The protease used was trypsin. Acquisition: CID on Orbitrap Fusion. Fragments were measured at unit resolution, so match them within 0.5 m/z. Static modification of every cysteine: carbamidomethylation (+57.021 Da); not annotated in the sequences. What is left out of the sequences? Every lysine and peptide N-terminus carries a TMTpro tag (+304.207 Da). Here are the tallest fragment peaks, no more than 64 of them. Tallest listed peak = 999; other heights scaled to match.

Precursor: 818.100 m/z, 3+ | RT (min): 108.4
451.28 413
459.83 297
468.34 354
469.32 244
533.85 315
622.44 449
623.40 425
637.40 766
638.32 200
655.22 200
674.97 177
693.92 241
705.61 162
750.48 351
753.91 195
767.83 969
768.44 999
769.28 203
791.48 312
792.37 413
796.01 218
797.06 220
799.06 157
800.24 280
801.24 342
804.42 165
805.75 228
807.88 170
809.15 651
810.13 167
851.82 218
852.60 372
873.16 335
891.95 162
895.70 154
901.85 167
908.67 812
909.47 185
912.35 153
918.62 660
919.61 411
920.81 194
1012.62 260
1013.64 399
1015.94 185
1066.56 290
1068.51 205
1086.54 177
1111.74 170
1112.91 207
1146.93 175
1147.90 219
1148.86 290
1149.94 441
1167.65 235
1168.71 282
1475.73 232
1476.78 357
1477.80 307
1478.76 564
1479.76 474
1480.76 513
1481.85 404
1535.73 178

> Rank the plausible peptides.
- REDMTEPGGAGEPALWK | 99%

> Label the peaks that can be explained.
451.28 = y1, 459.83 = y5 2+, 533.85 = b6 2+, 637.40 = y2, 638.32 = y2 M+1, 674.97 = b10 2+, 693.92 = y11 2+, 750.48 = y3, 767.83 = b12 2+, 804.42 = y4-NH3, 809.15 = y13 2+, 851.82 = b14 2+, 908.67 = b15 2+, 918.62 = y5, 919.61 = y5 M+1, 1066.56 = b6, 1086.54 = y7-H2O

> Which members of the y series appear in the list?
y1, y2, y3, y5, y11 and y13.

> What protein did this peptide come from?
Tudor and KH domain-containing protein (TDRKH, Q9Y2W6), residues 222 to 238.